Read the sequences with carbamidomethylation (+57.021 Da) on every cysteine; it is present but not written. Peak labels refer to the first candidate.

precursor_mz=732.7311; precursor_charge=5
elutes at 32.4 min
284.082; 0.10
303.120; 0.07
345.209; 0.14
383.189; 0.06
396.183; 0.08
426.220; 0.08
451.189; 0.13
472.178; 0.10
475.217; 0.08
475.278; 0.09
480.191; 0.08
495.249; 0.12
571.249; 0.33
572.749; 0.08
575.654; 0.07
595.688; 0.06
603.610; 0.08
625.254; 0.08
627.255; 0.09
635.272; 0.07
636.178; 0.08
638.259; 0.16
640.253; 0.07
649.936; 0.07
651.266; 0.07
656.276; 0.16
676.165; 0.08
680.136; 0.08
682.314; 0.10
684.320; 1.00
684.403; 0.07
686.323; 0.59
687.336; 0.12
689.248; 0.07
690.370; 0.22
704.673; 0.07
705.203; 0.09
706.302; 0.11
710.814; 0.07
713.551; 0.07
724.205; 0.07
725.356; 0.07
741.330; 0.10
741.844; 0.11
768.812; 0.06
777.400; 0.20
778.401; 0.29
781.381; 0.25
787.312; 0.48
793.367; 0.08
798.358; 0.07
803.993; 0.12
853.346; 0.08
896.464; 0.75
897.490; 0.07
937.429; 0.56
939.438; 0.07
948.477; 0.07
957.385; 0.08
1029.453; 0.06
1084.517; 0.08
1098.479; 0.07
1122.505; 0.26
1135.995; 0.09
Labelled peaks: 475.278 -> y4; 690.370 -> y6 +TN; 777.400 -> y7 +S; 937.429 -> y8 +C; 656.276 -> b6; 787.312 -> b7 +M; 638.259 -> b6-H2O
ID: CIHSSAMPQNYQDSLGHEVIVNNQCSTNSLQK (prob. 60%)

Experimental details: The sample: organism: Macaca fascicularis; material: sperm. Digestion enzyme: trypsin. Acquisition was done on timsTOF Pro.